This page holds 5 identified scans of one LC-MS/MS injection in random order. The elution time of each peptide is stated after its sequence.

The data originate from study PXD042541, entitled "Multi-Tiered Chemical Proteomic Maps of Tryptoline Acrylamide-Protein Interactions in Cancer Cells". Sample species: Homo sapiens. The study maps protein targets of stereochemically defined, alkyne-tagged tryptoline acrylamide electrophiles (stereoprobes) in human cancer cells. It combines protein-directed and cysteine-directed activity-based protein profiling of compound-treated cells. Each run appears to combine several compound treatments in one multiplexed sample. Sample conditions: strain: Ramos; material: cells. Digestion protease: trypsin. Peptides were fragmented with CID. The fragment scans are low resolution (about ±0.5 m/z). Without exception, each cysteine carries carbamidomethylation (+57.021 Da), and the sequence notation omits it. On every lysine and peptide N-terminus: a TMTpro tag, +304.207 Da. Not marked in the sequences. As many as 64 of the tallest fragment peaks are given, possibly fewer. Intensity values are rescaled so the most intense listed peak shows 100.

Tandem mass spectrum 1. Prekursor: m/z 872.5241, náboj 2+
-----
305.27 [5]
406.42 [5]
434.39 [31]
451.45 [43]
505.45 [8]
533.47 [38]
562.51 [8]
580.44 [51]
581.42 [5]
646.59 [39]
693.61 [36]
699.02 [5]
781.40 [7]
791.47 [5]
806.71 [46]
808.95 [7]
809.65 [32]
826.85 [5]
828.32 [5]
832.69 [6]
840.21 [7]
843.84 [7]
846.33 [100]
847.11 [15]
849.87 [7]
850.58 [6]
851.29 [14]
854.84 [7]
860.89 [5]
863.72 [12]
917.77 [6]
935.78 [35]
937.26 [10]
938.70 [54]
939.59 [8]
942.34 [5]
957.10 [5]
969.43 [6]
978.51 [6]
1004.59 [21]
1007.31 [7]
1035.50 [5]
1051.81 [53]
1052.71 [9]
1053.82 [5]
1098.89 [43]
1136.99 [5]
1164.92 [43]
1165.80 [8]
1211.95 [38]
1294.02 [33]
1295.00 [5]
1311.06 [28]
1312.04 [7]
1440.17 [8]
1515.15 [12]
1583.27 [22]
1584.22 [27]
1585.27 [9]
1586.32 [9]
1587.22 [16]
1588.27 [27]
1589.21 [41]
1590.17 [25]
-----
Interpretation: EVLYELIEK [high, 99%]
Ion assignments: 938.70 = b5 | 1051.81 = b6 | 580.44 = y2 | 806.71 = y4 | 1164.92 = b7 | 1098.89 = y6 | 451.45 = y1 | 646.59 = b3 | 1211.95 = y7 | 533.47 = b2 | 693.61 = y3 | 935.78 = y5 | 1294.02 = b8 | 809.65 = b4 | 434.39 = b1 | 1311.06 = y8 | 863.72 = parent-18^2 | 1052.71 = b6+i | 939.59 = b5+i | 505.45 = a2 | 1165.80 = b7+i | 562.51 = y2-18 | 1312.04 = y8+i | 917.77 = y5-18 | 1295.00 = b8+i | 581.42 = y2+i | 406.42 = a1
Elution time: 119.4 minutes

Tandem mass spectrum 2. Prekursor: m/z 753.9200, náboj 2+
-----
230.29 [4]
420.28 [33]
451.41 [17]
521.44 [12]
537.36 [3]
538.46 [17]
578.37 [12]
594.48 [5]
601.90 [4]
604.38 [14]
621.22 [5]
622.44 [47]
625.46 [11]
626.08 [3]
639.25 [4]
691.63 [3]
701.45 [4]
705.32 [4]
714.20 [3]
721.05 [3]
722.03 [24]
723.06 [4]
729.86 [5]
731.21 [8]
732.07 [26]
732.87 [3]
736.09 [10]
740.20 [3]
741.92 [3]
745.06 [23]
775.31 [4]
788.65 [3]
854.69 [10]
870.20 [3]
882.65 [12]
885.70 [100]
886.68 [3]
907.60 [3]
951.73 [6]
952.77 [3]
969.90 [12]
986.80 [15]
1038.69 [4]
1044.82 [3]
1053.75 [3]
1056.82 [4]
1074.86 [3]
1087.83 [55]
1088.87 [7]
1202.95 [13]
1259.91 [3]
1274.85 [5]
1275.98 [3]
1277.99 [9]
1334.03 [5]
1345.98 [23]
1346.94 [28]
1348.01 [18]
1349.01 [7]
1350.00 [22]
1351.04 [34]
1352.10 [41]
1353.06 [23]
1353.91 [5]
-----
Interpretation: DTTPYSSK [high, 99%]
Ion assignments: 885.70 = y5 | 1087.83 = y7 | 622.44 = b3 | 420.28 = b1 | 745.06 = parent-18^2 | 538.46 = y2 | 451.41 = y1 | 986.80 = y6 | 604.38 = b3-18 | 882.65 = b5 | 521.44 = b2 | 625.46 = y3 | 854.69 = a5 | 1088.87 = y7+i | 951.73 = b6-18 | 594.48 = a3 | 1056.82 = b7 | 701.45 = b4-18 | 1038.69 = b7-18 | 886.68 = y5+i | 788.65 = y4 | 952.77 = b6-18+i | 691.63 = a4
Elution time: 20.2 minutes

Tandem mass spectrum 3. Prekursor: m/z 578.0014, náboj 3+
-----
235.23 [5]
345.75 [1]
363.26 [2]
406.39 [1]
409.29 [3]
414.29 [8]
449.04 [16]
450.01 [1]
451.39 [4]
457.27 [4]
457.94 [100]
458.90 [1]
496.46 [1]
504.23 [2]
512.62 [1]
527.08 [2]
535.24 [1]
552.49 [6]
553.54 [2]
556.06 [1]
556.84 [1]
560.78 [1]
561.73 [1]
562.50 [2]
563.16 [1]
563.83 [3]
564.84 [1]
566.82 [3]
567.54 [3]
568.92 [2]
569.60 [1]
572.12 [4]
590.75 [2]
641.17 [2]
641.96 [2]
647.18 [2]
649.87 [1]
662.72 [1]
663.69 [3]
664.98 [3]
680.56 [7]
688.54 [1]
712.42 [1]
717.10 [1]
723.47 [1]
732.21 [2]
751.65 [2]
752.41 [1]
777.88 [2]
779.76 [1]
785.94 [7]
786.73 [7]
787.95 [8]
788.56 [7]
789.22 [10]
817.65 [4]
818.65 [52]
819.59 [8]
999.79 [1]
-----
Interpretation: TPSLDPHQTK [high, 99%]
Ion assignments: 457.94 = y5^2 | 818.65 = b5 | 449.04 = y5-18^2 | 819.59 = b5+i | 680.56 = y3 | 552.49 = y2 | 451.39 = y1 | 817.65 = y4 | 553.54 = y2+i
Elution time: 20.2 minutes

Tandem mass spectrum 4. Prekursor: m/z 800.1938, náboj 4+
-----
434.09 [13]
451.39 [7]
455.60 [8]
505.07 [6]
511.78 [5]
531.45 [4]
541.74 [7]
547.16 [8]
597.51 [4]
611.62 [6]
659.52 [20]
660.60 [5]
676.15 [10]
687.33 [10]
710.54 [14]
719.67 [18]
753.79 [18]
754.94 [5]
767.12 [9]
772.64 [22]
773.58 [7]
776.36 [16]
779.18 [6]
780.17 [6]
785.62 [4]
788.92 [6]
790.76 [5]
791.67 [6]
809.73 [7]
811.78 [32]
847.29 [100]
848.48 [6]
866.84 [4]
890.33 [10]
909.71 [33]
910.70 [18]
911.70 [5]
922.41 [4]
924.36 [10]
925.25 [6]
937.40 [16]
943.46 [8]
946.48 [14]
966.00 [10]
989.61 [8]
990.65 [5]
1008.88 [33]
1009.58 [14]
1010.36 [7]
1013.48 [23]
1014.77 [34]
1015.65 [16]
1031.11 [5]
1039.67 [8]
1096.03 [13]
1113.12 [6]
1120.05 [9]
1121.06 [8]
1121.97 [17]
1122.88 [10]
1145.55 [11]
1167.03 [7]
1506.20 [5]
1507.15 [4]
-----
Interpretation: EKPEEESLAAPTWLVHLQQVER [high, 99%]
Ion assignments: 847.29 = b10^2 or b17^3 | 909.71 = y7 | 1008.88 = y8 | 811.78 = b9^2 | 772.64 = y6 | 659.52 = y5 | 753.79 = y12^2 | 719.67 = b7^2 | 910.70 = y7+i | 1121.97 = y9 | 937.40 = b12-18^2 | 776.36 = b8^2 | 946.48 = b12^2 | 1096.03 = b14^2 | 434.09 = b2^2 | 1145.55 = b15^2 | 676.15 = b6^2 | 966.00 = b20^3 | 1122.88 = y9+i | 547.16 = b4^2 | 455.60 = y7^2 | 773.58 = y6+i | 1167.03 = y20^2 | 505.07 = y8^2 | 611.62 = b5^2 | 1506.20 = y12 | 660.60 = y5+i | 1507.15 = y12+i | 866.84 = b2 | 531.45 = y4
Elution time: 90.8 minutes

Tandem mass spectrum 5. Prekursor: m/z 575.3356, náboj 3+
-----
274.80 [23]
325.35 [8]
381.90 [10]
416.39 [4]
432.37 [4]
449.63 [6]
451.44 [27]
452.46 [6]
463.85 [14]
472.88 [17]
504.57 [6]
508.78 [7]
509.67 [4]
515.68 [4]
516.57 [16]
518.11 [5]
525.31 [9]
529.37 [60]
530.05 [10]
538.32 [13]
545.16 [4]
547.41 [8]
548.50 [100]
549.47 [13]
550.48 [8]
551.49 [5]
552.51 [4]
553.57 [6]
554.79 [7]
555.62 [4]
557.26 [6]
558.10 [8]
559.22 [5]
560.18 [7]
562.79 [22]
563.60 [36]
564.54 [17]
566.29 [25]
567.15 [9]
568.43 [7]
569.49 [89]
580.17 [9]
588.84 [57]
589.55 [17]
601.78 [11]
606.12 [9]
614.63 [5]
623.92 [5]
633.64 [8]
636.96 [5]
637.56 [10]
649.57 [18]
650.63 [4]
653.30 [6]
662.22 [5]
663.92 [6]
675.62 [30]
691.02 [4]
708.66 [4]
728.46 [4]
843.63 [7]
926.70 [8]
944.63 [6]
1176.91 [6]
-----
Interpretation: LEGAPATMTPK [high, 99%]
Ion assignments: 548.50 = y2 | 569.49 = parent-18^3 | 529.37 = b8-18^2 or b2-18 | 588.84 = b9^2 | 675.62 = b4 | 451.44 = y1 | 649.57 = y3 | 589.55 = y9^2 | 472.88 = b7^2 | 516.57 = y7-18^2 | 463.85 = b7-18^2 | 538.32 = b8^2 | 549.47 = y2+i | 637.56 = b10^2 | 580.17 = b9-18^2 | 525.31 = y7^2 | 547.41 = b2 | 325.35 = y3^2 | 926.70 = b7-18 | 843.63 = b6 | 452.46 = y1+i | 944.63 = b7 | 1176.91 = b9 | 650.63 = y3+i
Elution time: 50.7 minutes